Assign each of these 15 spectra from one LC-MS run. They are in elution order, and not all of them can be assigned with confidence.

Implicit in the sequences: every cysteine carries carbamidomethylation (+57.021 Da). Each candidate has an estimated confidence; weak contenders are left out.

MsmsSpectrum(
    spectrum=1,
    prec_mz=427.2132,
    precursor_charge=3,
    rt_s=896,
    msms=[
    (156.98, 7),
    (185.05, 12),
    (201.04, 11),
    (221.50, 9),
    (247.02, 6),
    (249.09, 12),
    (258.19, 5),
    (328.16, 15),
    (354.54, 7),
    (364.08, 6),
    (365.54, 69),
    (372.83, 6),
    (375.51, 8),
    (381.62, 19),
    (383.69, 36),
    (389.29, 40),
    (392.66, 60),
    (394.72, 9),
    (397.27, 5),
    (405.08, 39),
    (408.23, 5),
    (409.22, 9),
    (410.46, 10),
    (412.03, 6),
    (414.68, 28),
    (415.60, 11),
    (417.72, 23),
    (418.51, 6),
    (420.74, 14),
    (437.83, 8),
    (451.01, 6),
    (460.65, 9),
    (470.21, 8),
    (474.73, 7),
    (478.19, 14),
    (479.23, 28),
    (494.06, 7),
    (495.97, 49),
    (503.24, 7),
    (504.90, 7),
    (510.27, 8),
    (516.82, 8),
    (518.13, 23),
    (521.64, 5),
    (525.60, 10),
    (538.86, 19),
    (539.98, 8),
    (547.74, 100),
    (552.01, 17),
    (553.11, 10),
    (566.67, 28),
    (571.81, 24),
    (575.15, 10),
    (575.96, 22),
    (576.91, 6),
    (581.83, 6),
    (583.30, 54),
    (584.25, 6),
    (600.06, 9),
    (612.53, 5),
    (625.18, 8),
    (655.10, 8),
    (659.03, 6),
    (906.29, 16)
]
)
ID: EGAIFDEKKQD - probable, 85%
Formula: C55H86N14O21
Order taken from the database: I4-D11
Peak annotations:
mz,ion
258.19,b3
365.54,y9^3
381.62,y6^2 or b7^2
518.13,b5 or y4
547.74,y9^2
575.96,y10^2

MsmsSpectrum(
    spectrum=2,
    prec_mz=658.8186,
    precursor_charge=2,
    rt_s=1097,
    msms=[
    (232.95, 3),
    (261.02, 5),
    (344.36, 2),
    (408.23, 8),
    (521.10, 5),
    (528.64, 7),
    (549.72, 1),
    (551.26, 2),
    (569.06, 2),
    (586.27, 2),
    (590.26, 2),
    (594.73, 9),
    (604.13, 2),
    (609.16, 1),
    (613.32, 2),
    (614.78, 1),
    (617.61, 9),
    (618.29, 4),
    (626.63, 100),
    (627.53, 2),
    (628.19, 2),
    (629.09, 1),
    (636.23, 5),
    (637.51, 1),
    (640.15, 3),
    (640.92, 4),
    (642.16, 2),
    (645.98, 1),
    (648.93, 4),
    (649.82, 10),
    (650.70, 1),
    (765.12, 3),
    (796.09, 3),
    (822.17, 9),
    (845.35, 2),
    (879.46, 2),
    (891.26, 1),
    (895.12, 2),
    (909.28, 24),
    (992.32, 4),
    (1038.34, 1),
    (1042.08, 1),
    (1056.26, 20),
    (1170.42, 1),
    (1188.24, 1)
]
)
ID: M[Oxidation]LFSGEDVM[Oxidation]KK - confident, 99%
Formula: C56H93N13O19S2
Order taken from the database: M1-L2, V8-K11
Peak annotations:
mz,ion
232.95,a2
261.02,b2
408.23,b3
521.10,y4
528.64,y9^2
618.29,y5-18
636.23,y5
649.82,precursor-18^2
765.12,y6
796.09,b7
822.17,y7
909.28,y8
1056.26,y9

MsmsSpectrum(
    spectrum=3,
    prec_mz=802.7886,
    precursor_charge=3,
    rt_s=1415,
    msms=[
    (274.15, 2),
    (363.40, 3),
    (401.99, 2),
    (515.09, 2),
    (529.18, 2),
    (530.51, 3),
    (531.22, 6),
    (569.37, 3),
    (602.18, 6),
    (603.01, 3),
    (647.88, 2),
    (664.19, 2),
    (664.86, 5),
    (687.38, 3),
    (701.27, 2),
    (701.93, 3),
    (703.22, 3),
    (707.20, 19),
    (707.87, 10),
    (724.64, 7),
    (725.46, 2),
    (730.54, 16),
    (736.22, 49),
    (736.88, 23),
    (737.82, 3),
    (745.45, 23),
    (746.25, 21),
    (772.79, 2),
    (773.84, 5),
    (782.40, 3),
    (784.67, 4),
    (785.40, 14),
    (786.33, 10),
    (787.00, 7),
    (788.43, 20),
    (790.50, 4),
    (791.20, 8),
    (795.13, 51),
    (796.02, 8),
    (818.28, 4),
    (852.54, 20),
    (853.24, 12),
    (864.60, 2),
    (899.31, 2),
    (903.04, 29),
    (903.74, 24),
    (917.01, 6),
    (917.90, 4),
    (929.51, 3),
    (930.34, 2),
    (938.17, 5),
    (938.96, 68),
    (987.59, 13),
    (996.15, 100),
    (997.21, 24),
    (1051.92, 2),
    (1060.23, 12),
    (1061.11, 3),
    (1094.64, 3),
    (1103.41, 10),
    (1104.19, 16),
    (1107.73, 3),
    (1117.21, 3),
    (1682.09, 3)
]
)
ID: SLSKDATDVPVKITPERPLPSR - confident, 99%
Formula: C105H180N30O34
Order taken from the database: S1-L2, P10-E16, P18-R22
Peak annotations:
mz,ion
363.40,y6^2
530.51,y14^3
531.22,b5
569.37,y5
602.18,b6
603.01,b6 iso1
703.22,b7
707.20,y19^3
736.22,y20^3
736.88,y13-18^2 or y13-17^2
745.45,y13^2
795.13,y14^2
818.28,b8
852.54,y15^2
903.04,y16^2
929.51,y17-18^2
938.96,y17^2
996.15,y18^2
1060.23,y19^2
1094.64,y20-18^2
1103.41,y20^2
1107.73,b21-18^2
1682.09,b16

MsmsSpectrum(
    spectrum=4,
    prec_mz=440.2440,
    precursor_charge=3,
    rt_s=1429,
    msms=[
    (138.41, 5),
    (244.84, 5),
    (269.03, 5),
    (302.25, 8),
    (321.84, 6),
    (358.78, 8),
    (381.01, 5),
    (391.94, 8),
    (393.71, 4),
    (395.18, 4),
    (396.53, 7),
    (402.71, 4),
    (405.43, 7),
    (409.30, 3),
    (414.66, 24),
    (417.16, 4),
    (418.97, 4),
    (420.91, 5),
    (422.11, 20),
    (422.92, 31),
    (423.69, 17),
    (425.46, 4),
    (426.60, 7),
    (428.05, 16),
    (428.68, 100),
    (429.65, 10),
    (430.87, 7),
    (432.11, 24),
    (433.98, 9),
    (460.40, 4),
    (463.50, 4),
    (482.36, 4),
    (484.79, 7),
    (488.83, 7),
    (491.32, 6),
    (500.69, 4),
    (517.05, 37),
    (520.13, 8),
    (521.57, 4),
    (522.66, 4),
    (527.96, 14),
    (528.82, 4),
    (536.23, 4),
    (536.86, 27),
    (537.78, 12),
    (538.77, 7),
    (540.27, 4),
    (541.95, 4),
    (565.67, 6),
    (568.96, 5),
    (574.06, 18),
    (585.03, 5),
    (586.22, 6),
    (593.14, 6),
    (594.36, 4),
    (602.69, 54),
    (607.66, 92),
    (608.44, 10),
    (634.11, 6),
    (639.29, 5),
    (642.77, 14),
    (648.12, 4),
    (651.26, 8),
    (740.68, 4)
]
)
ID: NGNGLFIDNVKK - confident, 99%
Formula: C58H95N17O18
Order taken from the database: G2-N3, F6-K12
Peak annotations:
mz,ion
358.78,y6^2 or b7^2
432.11,y7^2
488.83,y8^2
517.05,y9^2
602.69,y11^2

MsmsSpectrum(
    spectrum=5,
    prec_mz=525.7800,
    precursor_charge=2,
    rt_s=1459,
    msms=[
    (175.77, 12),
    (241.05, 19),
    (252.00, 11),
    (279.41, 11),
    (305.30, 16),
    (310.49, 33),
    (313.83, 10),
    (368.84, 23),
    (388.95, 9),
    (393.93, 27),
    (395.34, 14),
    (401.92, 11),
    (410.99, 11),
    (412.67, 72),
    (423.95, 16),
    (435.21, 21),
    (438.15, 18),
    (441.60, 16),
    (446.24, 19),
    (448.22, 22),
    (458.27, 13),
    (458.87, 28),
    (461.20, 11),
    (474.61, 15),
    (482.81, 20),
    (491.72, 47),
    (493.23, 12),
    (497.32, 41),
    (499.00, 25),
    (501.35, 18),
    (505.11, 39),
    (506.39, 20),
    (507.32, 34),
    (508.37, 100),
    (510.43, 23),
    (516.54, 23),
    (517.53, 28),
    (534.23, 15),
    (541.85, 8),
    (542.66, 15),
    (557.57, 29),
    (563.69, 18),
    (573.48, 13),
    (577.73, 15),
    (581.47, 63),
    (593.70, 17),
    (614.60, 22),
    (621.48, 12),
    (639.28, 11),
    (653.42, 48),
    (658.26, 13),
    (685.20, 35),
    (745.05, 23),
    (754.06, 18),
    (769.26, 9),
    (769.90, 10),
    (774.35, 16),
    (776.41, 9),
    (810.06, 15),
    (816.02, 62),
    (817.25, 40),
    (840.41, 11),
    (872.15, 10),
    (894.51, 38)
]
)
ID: YAAEGIADLK - probable, 90%
Formula: C47H75N11O16
Order taken from the database: Y1-A2, E4-G5, I6-K10
Peak annotations:
mz,ion
491.72,b5
516.54,precursor-18^2
745.05,y7
816.02,y8

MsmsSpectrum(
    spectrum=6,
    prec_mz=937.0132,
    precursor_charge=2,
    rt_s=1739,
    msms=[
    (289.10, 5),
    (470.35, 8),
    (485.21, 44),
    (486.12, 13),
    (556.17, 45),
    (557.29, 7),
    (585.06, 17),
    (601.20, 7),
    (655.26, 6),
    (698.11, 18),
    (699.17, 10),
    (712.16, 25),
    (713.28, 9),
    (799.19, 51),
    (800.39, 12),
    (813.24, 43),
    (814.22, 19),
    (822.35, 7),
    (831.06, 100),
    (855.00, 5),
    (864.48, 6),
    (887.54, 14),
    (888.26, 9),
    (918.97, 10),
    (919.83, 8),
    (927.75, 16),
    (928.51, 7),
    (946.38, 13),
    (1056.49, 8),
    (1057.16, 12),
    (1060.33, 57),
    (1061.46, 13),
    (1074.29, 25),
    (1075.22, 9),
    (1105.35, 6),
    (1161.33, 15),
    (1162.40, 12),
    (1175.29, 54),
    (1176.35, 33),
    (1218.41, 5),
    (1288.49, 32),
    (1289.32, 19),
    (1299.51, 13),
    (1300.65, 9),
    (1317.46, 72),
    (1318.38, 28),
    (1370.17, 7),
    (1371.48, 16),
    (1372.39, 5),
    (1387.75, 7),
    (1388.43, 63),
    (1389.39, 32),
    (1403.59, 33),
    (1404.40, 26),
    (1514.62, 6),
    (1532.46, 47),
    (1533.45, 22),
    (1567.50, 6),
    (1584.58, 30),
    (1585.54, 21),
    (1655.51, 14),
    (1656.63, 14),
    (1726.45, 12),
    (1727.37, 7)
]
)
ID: VLKEDIDNFSGVAPVAAK - confident, 99%
Formula: C84H137N21O27
Order taken from the database: P14-V15, A17-K18
Peak annotations:
mz,ion
289.10,y3
485.21,y5
486.12,y5 iso1
556.17,y6
557.29,y6 iso1
585.06,b5
655.26,y7
698.11,b6
699.17,b6 iso1
712.16,y8
713.28,y8 iso1
799.19,y9
813.24,b7
814.22,b7 iso1
831.06,y16^2
887.54,y17^2
927.75,precursor-18^2
946.38,y10
1056.49,b9-18
1060.33,y11
1061.46,y11 iso1
1074.29,b9
1075.22,b9 iso1
1161.33,b10
1162.40,b10 iso1
1175.29,y12
1176.35,y12 iso1
1218.41,b11
1288.49,y13
1289.32,y13 iso1
1299.51,b12-18
1300.65,b12-18 iso1
1317.46,b12
1318.38,b12 iso1
1371.48,b13-17
1372.39,b13-17 iso1
1388.43,b13
1389.39,b13 iso1
1403.59,y14
1404.40,y14 iso1
1514.62,y15-18
1532.46,y15
1533.45,y15 iso1
1567.50,b15-17
1584.58,b15
1585.54,b15 iso1
1655.51,b16
1656.63,b16 iso1

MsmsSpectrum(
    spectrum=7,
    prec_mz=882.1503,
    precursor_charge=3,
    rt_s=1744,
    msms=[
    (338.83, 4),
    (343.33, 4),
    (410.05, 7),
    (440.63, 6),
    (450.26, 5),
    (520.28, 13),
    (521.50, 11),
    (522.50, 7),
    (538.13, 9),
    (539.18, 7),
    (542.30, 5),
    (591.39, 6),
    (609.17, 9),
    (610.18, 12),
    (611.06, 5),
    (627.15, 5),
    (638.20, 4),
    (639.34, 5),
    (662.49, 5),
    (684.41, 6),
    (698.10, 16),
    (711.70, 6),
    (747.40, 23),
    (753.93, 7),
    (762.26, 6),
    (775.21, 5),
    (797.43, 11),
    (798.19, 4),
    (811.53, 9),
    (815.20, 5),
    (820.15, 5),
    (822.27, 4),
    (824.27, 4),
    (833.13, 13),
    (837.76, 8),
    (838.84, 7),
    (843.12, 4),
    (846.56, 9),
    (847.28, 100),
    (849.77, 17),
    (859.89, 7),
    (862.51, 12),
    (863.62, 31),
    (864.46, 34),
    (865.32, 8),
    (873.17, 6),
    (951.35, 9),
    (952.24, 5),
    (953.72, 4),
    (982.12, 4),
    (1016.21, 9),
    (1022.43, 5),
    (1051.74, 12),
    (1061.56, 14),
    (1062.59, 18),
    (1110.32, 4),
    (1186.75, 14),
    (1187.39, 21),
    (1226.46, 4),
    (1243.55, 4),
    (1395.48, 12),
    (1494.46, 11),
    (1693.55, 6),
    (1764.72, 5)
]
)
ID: AVTPAVQAQTSAQAAVQAAPVAAAQAPR - probable, 90%
Formula: C113H190N36O37
Order taken from the database: A1-A8, Q9-A15, P20-A22, A24-R28
Peak annotations:
mz,ion
440.63,y9^2
542.30,y5
698.10,b15^2
811.53,b17^2
847.28,b18^2
951.35,y10
952.24,y10 iso1
953.72,y20^2
1016.21,b22^2
1022.43,y11
1051.74,b23^2
1186.75,b26^2 or y25^2
1226.46,b27-18^2
1395.48,b15
1494.46,b16
1693.55,b18
1764.72,b19

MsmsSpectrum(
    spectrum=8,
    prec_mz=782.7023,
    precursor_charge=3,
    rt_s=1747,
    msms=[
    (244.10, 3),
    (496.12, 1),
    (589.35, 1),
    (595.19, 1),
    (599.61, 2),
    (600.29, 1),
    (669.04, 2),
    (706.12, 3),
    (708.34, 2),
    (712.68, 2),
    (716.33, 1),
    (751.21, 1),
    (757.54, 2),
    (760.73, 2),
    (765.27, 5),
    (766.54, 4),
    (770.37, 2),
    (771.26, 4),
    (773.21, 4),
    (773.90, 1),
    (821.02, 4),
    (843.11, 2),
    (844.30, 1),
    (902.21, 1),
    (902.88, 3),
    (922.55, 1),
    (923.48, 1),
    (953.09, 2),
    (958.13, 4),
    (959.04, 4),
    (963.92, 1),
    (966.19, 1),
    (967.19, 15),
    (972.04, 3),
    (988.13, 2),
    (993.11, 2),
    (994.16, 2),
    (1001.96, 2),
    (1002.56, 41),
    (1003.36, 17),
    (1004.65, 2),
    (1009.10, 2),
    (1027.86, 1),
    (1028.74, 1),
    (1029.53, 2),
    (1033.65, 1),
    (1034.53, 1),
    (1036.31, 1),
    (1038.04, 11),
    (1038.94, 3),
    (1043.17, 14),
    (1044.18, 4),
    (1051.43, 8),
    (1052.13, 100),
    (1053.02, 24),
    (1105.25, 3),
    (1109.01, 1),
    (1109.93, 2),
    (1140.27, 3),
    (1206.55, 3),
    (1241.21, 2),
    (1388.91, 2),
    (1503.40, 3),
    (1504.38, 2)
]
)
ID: SSTQGRGTFSMTFDHYEAVPK - confident, 99%
Formula: C102H152N28O34S
Order taken from the database: S1-Q4, G5-M11, F13-D14, Y16-E17, P20-K21
Peak annotations:
mz,ion
244.10,y2
706.12,y6
821.02,b15^2
843.11,y7
844.30,y7 iso1
967.19,b17^2
972.04,y17^2
1002.56,b18^2
1043.17,b19-18^2 or b19-17^2
1052.13,b19^2
1105.25,y9
1140.27,b11
1206.55,y10
1503.40,b14
1504.38,b14 iso1

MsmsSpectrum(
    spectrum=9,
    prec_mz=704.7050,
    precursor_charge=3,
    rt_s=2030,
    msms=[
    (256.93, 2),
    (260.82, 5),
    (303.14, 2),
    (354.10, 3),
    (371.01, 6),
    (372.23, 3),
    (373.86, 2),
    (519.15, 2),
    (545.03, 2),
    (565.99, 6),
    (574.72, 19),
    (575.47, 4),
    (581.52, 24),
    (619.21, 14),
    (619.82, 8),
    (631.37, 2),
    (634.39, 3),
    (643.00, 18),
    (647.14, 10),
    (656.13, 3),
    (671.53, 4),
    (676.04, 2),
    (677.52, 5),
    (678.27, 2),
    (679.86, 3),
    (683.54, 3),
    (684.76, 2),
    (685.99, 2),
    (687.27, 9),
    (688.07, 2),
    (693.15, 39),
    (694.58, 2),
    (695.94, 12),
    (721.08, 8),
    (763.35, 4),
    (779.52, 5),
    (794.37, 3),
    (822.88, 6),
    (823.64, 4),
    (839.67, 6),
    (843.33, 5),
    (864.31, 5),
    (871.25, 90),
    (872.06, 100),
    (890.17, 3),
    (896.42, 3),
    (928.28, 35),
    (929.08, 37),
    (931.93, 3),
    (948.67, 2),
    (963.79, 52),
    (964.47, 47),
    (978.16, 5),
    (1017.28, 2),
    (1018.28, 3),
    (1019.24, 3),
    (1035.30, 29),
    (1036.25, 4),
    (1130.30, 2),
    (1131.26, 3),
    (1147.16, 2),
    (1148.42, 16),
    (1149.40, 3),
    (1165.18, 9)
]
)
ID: GQANPGM[Oxidation]VNQLLAQELEKR - confident, 99%
Formula: C88H150N28O30S
Order taken from the database: G1-Q2, N9-R19
Peak annotations:
mz,ion
354.10,b4-17
581.52,y15^3
619.82,y16^3 or b12^2
643.00,y17^3
647.14,b13-18^2
671.53,y11^2
721.08,y12^2
794.37,y13^2
822.88,y14^2
871.25,y15^2
928.28,y16^2
963.79,y17^2

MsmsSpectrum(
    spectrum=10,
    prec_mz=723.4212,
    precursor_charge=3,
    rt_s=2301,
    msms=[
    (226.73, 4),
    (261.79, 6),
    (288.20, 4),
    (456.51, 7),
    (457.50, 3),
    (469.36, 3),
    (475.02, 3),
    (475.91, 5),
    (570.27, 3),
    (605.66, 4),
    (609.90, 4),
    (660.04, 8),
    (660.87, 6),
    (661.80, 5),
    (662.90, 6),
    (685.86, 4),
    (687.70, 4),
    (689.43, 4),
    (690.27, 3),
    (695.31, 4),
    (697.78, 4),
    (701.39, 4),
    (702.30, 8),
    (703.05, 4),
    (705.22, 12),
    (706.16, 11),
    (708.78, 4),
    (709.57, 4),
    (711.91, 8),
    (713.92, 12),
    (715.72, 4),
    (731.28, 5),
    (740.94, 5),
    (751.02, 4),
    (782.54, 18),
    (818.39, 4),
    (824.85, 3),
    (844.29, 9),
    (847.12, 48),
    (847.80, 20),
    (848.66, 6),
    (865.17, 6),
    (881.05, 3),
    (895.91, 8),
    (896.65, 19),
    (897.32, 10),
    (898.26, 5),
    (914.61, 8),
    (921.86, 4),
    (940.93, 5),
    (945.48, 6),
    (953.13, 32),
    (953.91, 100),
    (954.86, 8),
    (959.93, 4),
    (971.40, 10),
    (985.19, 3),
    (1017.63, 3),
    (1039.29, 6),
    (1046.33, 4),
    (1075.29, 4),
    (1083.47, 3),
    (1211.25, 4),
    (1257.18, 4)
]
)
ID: ILNVEKASIDKILANEEIR - probable, 90%
Formula: C95H166N26O31
Order taken from the database: E5-D10, K11-I12, A14-E17, I18-R19
Peak annotations:
mz,ion
288.20,y2
662.90,b12^2
731.28,y6
844.29,y7
865.17,y15^2
914.61,y16^2
971.40,y17^2
1083.47,b10

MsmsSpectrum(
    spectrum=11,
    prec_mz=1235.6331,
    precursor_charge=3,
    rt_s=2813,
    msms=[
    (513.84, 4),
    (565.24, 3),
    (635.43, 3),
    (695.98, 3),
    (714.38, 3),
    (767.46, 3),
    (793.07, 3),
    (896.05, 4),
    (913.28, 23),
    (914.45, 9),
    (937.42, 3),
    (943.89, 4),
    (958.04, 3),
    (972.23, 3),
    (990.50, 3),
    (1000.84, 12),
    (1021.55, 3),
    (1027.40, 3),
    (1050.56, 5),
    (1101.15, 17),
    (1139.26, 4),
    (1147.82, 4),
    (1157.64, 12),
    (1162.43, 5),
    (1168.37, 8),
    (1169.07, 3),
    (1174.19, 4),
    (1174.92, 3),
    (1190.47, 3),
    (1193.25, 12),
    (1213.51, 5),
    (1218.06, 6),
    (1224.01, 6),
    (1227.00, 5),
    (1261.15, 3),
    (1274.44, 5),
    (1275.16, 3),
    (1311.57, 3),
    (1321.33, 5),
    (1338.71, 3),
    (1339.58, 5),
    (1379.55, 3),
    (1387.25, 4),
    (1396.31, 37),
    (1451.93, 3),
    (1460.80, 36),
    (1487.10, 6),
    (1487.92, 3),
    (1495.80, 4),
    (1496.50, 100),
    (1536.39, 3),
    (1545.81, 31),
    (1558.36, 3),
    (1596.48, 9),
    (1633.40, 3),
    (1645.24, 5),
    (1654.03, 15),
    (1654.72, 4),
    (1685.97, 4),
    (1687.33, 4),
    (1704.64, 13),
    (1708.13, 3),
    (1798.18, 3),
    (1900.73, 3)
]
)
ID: LALTDTVAENEYALTVDDADASDVSVIPTVLKNNK - probable, 90%
Formula: C160H262N40O60
Order taken from the database: L1-T4, N10-Y12, A13-L14, D17-D23, V24-I27, P28-K35
Peak annotations:
mz,ion
714.38,b7
913.28,y8
1000.84,y19^2
1050.56,y20^2
1101.15,y21^2
1157.64,y22^2 or b11
1193.25,y23^2
1311.57,y12
1396.31,y26^2
1460.80,y27^2
1496.50,y28^2
1545.81,y29^2
1596.48,y30^2
1654.03,y31^2
1704.64,b16 or y32^2

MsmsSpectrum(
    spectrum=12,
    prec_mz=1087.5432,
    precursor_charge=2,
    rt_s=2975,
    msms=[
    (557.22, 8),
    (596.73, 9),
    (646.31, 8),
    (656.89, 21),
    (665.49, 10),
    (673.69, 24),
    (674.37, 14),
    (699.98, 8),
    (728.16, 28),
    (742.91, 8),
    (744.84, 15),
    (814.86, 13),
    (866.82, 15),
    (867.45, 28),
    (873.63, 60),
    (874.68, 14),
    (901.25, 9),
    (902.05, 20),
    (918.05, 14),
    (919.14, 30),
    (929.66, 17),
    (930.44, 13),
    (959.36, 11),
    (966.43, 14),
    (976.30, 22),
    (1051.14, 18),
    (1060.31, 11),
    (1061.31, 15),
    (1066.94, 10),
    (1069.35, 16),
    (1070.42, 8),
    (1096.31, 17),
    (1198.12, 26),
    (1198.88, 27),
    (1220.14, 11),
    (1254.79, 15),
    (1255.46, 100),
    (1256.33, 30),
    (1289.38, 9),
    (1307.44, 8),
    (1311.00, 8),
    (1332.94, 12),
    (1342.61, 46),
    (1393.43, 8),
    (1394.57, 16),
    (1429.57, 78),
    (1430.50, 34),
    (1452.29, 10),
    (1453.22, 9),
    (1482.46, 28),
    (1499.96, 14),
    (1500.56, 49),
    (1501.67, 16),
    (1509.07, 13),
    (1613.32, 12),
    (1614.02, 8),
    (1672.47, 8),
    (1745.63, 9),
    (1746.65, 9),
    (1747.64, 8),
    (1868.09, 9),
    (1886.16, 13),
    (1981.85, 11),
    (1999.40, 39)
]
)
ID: MALMNIASSGPFSSDYTILR - confident, 99%
Formula: C95H152N24O30S2
Order taken from the database: M1-I6, P11-S13, T17-R20
Peak annotations:
mz,ion
646.31,a6
665.49,y5
674.37,b6
728.16,b7-17
867.45,y7
901.25,b9-18
919.14,b9
959.36,b10-17
976.30,b10
1255.46,y11
1256.33,y11 iso1
1289.38,b13-18
1307.44,b13
1342.61,y12
1394.57,b14
1429.57,y13
1430.50,y13 iso1
1500.56,y14
1501.67,y14 iso1
1672.47,b16
1745.63,a17
1981.85,b19-18

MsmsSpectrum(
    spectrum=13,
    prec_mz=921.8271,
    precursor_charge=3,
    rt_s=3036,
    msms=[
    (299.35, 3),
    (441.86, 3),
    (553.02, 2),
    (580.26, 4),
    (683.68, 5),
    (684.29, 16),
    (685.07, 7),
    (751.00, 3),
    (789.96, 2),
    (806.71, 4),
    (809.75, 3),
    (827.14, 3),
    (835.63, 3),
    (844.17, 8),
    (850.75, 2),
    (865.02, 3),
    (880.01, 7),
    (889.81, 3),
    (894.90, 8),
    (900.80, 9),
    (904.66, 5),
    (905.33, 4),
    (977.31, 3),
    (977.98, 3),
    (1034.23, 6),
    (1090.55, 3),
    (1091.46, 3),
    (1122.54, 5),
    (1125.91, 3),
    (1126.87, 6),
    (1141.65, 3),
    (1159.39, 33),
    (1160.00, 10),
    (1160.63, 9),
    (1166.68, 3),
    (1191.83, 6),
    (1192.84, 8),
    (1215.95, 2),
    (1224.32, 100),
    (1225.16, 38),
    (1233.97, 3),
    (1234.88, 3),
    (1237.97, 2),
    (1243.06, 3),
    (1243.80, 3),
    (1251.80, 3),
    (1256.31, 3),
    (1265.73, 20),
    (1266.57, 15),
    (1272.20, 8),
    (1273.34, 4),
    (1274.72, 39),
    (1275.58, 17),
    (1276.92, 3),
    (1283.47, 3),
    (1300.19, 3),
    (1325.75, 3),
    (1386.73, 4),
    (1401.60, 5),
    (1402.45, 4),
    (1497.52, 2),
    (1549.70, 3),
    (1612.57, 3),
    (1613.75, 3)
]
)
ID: SKTPVAIIILDGFGWRNEM[Oxidation]MGNAVK - possible, 45%; SKTPVAIIILDGFGWRNEMM[Oxidation]GNAVK - possible, 40%
Too few site-determining ions to place the modification firmly.
Peak annotations (top candidate):
mz,ion
1034.23,y18^2
1090.55,y19^2
1224.32,y22^2 or b22^2
1265.73,y23-18^2
1274.72,y23^2

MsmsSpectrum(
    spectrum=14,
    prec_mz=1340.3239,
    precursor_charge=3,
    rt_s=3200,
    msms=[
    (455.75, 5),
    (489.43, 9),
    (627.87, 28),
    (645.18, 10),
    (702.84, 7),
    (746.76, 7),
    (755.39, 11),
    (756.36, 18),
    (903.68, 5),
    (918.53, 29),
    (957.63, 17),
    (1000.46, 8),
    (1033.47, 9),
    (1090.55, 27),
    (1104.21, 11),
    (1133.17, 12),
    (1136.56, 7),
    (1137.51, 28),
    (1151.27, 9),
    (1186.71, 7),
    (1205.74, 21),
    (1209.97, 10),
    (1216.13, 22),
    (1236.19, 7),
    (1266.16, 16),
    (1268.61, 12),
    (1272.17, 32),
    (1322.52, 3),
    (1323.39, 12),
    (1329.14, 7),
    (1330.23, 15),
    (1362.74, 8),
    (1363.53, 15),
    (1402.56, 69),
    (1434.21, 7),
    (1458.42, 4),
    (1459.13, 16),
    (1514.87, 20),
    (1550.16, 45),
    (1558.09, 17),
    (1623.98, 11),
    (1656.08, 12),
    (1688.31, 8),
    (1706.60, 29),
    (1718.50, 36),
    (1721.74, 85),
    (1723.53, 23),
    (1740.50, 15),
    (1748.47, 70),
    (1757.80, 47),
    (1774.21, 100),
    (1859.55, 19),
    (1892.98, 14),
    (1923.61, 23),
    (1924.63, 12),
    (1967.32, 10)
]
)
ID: SVNTATAQMAQIFANVASSQYGGCSADRVDEVLAPYAR - confident, 99%
Formula: C170H268N50O59S2
Order taken from the database: S1-N3, T4-A5, A10-Q11, A14-N15, Q20-A26, D27-V29, D30-A34, P35-R38
Peak annotations:
mz,ion
645.18,b7
702.84,y12^2
918.53,y8 or y17^2
1033.47,y9
1151.27,y21^2
1186.71,y22^2
1236.19,y23^2
1363.53,b13
1402.56,y26^2
1459.13,y27^2
1558.09,y29^2
1623.98,y30^2
1656.08,b32-18^2
1718.50,b17
1721.74,y15 or b33^2
1723.53,y32^2
1748.47,b34-18^2
1757.80,b34^2
1774.21,y33^2
1859.55,y35^2
1892.98,b19

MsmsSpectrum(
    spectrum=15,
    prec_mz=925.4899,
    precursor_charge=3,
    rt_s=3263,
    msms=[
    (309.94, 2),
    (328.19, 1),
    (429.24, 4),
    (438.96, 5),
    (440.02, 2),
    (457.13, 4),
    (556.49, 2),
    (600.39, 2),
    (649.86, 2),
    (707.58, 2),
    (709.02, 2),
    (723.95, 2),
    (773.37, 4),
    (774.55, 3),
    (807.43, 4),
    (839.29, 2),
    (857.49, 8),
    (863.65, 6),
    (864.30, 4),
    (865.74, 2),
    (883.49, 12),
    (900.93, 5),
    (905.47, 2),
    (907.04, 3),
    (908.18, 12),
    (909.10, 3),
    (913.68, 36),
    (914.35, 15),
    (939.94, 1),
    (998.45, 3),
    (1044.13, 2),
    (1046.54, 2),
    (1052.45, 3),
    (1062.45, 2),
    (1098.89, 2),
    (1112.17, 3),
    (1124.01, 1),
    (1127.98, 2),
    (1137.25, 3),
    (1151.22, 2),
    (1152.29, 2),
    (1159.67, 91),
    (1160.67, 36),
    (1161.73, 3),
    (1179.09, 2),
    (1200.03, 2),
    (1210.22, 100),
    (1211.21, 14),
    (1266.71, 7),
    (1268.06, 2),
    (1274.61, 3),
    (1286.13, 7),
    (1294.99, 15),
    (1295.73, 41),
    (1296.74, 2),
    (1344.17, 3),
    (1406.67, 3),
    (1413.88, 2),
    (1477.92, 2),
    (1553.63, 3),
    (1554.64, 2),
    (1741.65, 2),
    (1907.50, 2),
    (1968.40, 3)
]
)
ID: GQGLTPEDIYFDELKGVEYVFVKK - probable, 90%
Formula: C130H196N28O39
Order taken from the database: G1-Q2, P6-K24
Peak annotations:
mz,ion
429.24,a5
457.13,b5
807.43,y20^3
883.49,a9
1159.67,y19^2
1210.22,y20^2
1266.71,y21^2
1286.13,y22-18^2
1294.99,y22^2

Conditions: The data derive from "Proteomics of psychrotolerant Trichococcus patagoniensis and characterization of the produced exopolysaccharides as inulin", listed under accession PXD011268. This sample is of Trichococcus patagoniensis origin. Recorded for this sample: strain: DSM 18806T; material: cells; treatment: growth at 0 °C; extract: French press lysate, in-gel tryptic digest; fraction: gel slice b. The peptides result from digestion with trypsin. Acquisition: CID on LTQ Orbitrap. Fragment tolerance: 0.5 m/z.